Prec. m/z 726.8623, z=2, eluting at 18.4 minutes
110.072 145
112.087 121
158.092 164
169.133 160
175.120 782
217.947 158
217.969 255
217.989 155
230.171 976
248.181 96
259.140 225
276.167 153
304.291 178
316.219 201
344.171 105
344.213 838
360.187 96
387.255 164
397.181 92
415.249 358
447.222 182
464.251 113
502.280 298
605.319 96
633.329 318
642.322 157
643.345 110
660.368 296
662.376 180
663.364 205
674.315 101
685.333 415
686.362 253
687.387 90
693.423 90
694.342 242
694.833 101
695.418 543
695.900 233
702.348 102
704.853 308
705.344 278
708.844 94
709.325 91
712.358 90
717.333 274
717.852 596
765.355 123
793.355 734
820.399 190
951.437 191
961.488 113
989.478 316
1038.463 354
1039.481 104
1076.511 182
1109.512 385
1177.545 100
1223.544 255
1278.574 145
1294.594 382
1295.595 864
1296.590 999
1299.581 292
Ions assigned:
  175.12 y1
  276.17 y2
  464.25 y4
  660.37 y6
  820.40 y7
  951.44 y8
  1038.46 y9
  1109.51 y10
  344.21 b1
  415.25 b2
  502.28 b3
  633.33 b4
  793.36 b5
  989.48 b7
  1076.51 b8
  1177.55 b9
  158.09 y1-NH3
  259.14 y2-NH3
  360.19 y3-NH3
  447.22 y4-NH3
  643.35 y6-NH3
  316.22 a1
  387.26 a2
  765.36 a5
  961.49 a7
  717.85 precursor-H2O++
  112.09 imm R-NH3
  230.17 intact tag
Interpretation: [TMT6plex]-NASMC[Carbamidomethyl]PVSTTR
Conf.: confident, 99%
PTMs: a TMT 6/10/11-plex tag on the N-terminus and carbamidomethylation on C5
Elemental formula: C55[13C]4H102N17[15N]O20S2
Bonds covered: 9 of 10
Neutral mass: 1451.710 Da

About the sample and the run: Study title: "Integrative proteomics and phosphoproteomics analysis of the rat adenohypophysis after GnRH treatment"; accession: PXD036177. The sample was obtained from Rattus norvegicus. The sample: material: adenohypophysis; multiplexed conditions: negative control and GnRH (gonadorelin) treated. The digest was prepared with trypsin. Fragmentation by HCD; spectra measured on Q Exactive HF.